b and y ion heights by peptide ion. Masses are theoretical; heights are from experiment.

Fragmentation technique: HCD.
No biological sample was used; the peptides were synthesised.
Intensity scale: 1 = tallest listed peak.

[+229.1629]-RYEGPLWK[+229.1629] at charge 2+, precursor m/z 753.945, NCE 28
376.276 | 1.00 [y1];
386.271 | 0.45 [b1];
562.355 | 0.40 [y2];
678.377 | 0.59 [b3];
772.492 | 0.23 [y4];
829.513 | 0.62 [y5];
945.536 | 0.13 [b6];
1121.619 | 0.36 [y7];
1131.615 | 0.14 [b7]

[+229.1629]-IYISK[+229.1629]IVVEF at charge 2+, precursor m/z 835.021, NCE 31
343.254 | 0.26 [b1];
506.318 | 0.12 [b2];
532.349 | 0.21 [b5^2+];
588.891 | 0.37 [b6^2+];
619.402 | 0.10 [b3];
638.426 | 1.00 [b7^2+];
687.960 | 0.78 [b8^2+];
706.434 | 0.04 [b4];
752.481 | 0.71 [b9^2+];
963.608 | 0.03 [y6];
1050.640 | 0.17 [y7];
1063.692 | 0.03 [b5];
1163.724 | 0.13 [y8];
1176.776 | 0.04 [b6];
1275.844 | 0.05 [b7];
1326.787 | 0.25 [y9]

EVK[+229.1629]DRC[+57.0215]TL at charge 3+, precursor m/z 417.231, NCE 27
132.102 | 0.20 [y1];
229.118 | 0.04 [b2];
233.150 | 0.06 [y2];
429.256 | 0.09 [b5^2+];
509.271 | 0.11 [b6^2+];
511.287 | 1.00 [y6^2+];
549.281 | 0.06 [y4];
559.795 | 0.25 [b7^2+];
560.821 | 0.14 [y7^2+];
664.308 | 0.20 [y5]

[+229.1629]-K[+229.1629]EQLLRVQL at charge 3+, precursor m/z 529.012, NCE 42
132.102 | 0.13 [y1];
260.160 | 0.04 [y2];
294.218 | 0.14 [b1^2+];
358.739 | 0.37 [b2^2+];
422.768 | 0.95 [b3^2+];
479.310 | 1.00 [b4^2+];
515.330 | 0.13 [y4];
535.852 | 0.59 [b5^2+];
587.428 | 0.02 [b1];
613.903 | 0.04 [b6^2+];
628.414 | 0.19 [y5];
663.437 | 0.06 [b7^2+];
716.471 | 0.34 [b2];
741.498 | 0.11 [y6];
844.529 | 0.04 [b3];
869.557 | 0.18 [y7];
998.599 | 0.16 [y8];
1070.697 | 0.02 [b5]

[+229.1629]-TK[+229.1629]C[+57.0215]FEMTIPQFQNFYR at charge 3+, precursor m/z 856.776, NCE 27
175.119 | 0.09 [y1];
331.218 | 0.01 [b1];
338.182 | 0.02 [y2];
344.742 | 0.02 [b2^2+];
424.757 | 0.04 [b3^2+];
485.251 | 0.01 [y3];
498.291 | 0.05 [b4^2+];
550.270 | 0.16 [y8^2+];
562.812 | 0.36 [b5^2+];
599.294 | 0.04 [y4];
606.812 | 0.02 [y9^2+];
628.333 | 0.34 [b6^2+];
657.336 | 0.08 [y10^2+];
678.856 | 0.66 [b7^2+];
727.352 | 0.05 [y5];
735.398 | 0.29 [b8^2+];
847.954 | 0.09 [b10^2+];
874.421 | 0.14 [y6];
921.488 | 0.02 [b11^2+];
1002.479 | 0.09 [y7];
1099.532 | 1.00 [y8];
1119.556 | 0.01 [y15^2+];
1124.617 | 0.05 [b5];
1197.605 | 0.02 [b15^2+];
1212.616 | 0.09 [y9];
1255.658 | 0.05 [b6];
1313.664 | 0.12 [y10];
1356.706 | 0.07 [b7];
1444.704 | 0.06 [y11];
1469.790 | 0.07 [b8];
1573.747 | 0.02 [y12];
1880.846 | 0.02 [y14]

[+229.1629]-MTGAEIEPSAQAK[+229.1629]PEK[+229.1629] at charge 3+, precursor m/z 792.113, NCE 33
361.211 | 0.36 [b1];
376.276 | 0.30 [y1];
462.258 | 0.15 [b2];
480.318 | 0.15 [y4^2+];
505.318 | 0.03 [y2];
515.837 | 0.16 [y5^2+];
519.280 | 0.09 [b3];
579.866 | 0.15 [y6^2+];
590.317 | 0.14 [b4];
602.371 | 1.00 [y3];
615.385 | 0.11 [y7^2+];
658.901 | 0.02 [y8^2+];
707.427 | 0.66 [y9^2+];
719.360 | 0.38 [b5];
771.948 | 0.11 [y10^2+];
828.490 | 0.09 [y11^2+];
832.444 | 0.19 [b6];
886.984 | 0.35 [b13^2+];
893.012 | 0.03 [y12^2+];
928.530 | 0.02 [y13^2+];
957.041 | 0.05 [y14^2+];
959.629 | 0.08 [y4];
961.486 | 0.37 [b7];
1000.032 | 0.03 [b15^2+];
1007.565 | 0.09 [y15^2+];
1030.666 | 0.07 [y5];
1145.571 | 0.02 [b9];
1158.725 | 0.03 [y6];
1216.608 | 0.02 [b10];
1229.762 | 0.02 [y7];
1316.794 | 0.02 [y8];
1344.667 | 0.02 [b11];
1413.847 | 0.06 [y9];
1542.889 | 0.01 [y10]

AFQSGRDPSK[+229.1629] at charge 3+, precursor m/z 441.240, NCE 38
219.113 | 0.12 [b2];
280.684 | 0.09 [y3^2+];
376.276 | 0.18 [y1];
444.759 | 0.18 [y6^2+];
463.308 | 0.20 [y2];
488.275 | 1.00 [y7^2+];
552.304 | 0.91 [y8^2+];
560.361 | 0.60 [y3];
625.838 | 0.05 [y9^2+];
675.387 | 0.07 [y4]

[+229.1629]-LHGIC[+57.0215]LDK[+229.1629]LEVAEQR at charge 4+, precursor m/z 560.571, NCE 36
175.119 | 0.19 [y1];
240.660 | 0.85 [b2^2+];
269.171 | 0.95 [b3^2+];
303.178 | 0.48 [y2];
325.713 | 0.25 [b4^2+];
343.254 | 0.38 [b1];
405.728 | 0.43 [b5^2+];
432.220 | 0.08 [y3];
462.270 | 0.03 [b6^2+];
465.944 | 0.41 [b8^3+];
480.313 | 0.36 [b2];
503.257 | 0.28 [y4];
503.639 | 0.10 [b9^3+];
519.784 | 0.16 [b7^2+];
537.335 | 1.00 [b3];
546.653 | 0.10 [b10^3+];
579.676 | 0.02 [b11^3+];
601.359 | 0.52 [y8^2+];
602.326 | 0.40 [y5];
633.010 | 0.01 [y14^3+];
650.419 | 0.34 [b4];
658.872 | 0.57 [y9^2+];
698.413 | 0.05 [b8^2+];
715.414 | 0.64 [y10^2+];
731.368 | 0.27 [y6];
754.955 | 0.02 [b9^2+];
795.430 | 0.98 [y11^2+];
810.449 | 0.04 [b5];
819.476 | 0.04 [b10^2+];
844.452 | 0.15 [y7];
851.972 | 0.06 [y12^2+];
869.010 | 0.01 [b11^2+];
880.482 | 0.07 [y13^2+];
1038.560 | 0.02 [b7]

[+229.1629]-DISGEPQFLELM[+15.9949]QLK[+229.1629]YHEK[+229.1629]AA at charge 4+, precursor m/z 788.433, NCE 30
345.197 | 0.05 [b1];
392.729 | 0.05 [y5^2+];
458.281 | 0.05 [b2];
518.350 | 0.05 [y3];
545.313 | 0.08 [b3];
564.988 | 0.05 [y10^3+];
602.335 | 0.10 [b4];
602.683 | 0.08 [y11^3+];
645.697 | 0.08 [y12^3+];
647.393 | 0.10 [y4];
652.890 | 0.15 [y7^2+];
683.392 | 0.08 [y13^3+];
709.432 | 0.13 [y8^2+];
731.377 | 1.00 [b5];
773.461 | 0.21 [y9^2+];
807.452 | 0.21 [y16^3+];
846.979 | 0.21 [y10^2+];
878.461 | 0.05 [b18^3+];
903.521 | 0.23 [y11^2+];
947.515 | 0.08 [y6];
956.489 | 0.28 [b7];
968.042 | 0.26 [y12^2+];
1024.584 | 0.21 [y13^2+];
1098.119 | 0.13 [y14^2+];
1102.605 | 0.03 [b15^2+];
1103.557 | 0.13 [b8];
1216.641 | 0.03 [b9];
1345.684 | 0.03 [b10]

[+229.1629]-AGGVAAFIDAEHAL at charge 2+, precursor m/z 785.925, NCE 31
203.139 | 0.01 [y2];
301.207 | 0.06 [b1];
340.198 | 0.49 [y3];
358.229 | 0.02 [b2];
415.250 | 0.03 [b3];
469.241 | 0.06 [y4];
514.319 | 0.11 [b4];
540.278 | 0.11 [y5];
585.356 | 0.14 [b5];
655.305 | 0.06 [y6];
656.393 | 0.34 [b6];
684.859 | 1.00 [b12^2+];
720.378 | 0.65 [b13^2+];
768.389 | 0.03 [y7];
803.461 | 0.32 [b7];
915.457 | 0.01 [y8];
916.545 | 0.15 [b8];
986.494 | 0.01 [y9];
1031.572 | 0.30 [b9];
1057.531 | 0.01 [y10];
1102.609 | 0.16 [b10];
1213.621 | 0.01 [y12];
1231.652 | 0.64 [b11];
1270.643 | 0.01 [y13]

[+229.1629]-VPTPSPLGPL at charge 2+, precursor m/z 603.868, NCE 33
132.102 | 0.01 [y1];
229.155 | 1.00 [y2];
286.176 | 0.44 [y3];
329.239 | 0.31 [b1];
399.260 | 0.01 [y4];
426.291 | 0.01 [b2];
496.313 | 0.26 [y5];
527.339 | 0.22 [b3];
680.398 | 0.02 [y7];
711.424 | 0.45 [b5];
808.477 | 0.01 [b6];
921.561 | 0.36 [b7];
978.582 | 0.49 [b8]

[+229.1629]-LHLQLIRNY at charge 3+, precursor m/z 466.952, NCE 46
182.081 | 0.02 [y1];
240.660 | 0.08 [b2^2+];
296.124 | 0.02 [y2];
343.254 | 1.00 [b1];
361.232 | 0.04 [b4^2+];
452.225 | 0.05 [y3];
480.313 | 0.65 [b2];
565.309 | 0.09 [y4];
593.397 | 0.08 [b3];
678.393 | 0.12 [y5];
721.456 | 0.03 [b4];
806.452 | 0.07 [y6]

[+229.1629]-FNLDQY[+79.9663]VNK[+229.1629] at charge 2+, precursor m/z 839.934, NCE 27
376.276 | 0.34 [y1];
377.239 | 0.31 [b1];
490.319 | 0.21 [y2];
491.282 | 0.26 [b2];
589.387 | 0.16 [y3];
604.366 | 0.30 [b3];
719.393 | 1.00 [b4];
832.417 | 0.16 [y4];
847.451 | 0.15 [b5];
960.475 | 0.34 [y5];
1075.502 | 0.34 [y6];
1090.481 | 0.08 [b6];
1188.586 | 0.19 [y7];
1189.549 | 0.13 [b7];
1302.629 | 0.18 [y8];
1303.592 | 0.22 [b8]

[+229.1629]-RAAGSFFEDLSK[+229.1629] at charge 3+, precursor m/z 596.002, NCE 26
288.700 | 0.02 [y3^2+];
336.703 | 0.03 [b5^2+];
376.276 | 0.29 [y1];
410.237 | 0.11 [b6^2+];
410.734 | 0.12 [y5^2+];
463.308 | 1.00 [y2];
483.772 | 0.18 [b7^2+];
484.269 | 0.29 [y6^2+];
548.293 | 0.37 [b8^2+];
557.803 | 0.05 [y7^2+];
576.392 | 0.50 [y3];
605.806 | 0.75 [b9^2+];
662.348 | 0.24 [b10^2+];
672.399 | 0.02 [b5];
691.419 | 0.40 [y4];
705.864 | 0.06 [b11^2+];
819.467 | 0.09 [b6];
820.461 | 0.30 [y5];
966.536 | 0.05 [b7];
967.530 | 0.12 [y6];
1095.578 | 0.03 [b8];
1210.605 | 0.04 [b9]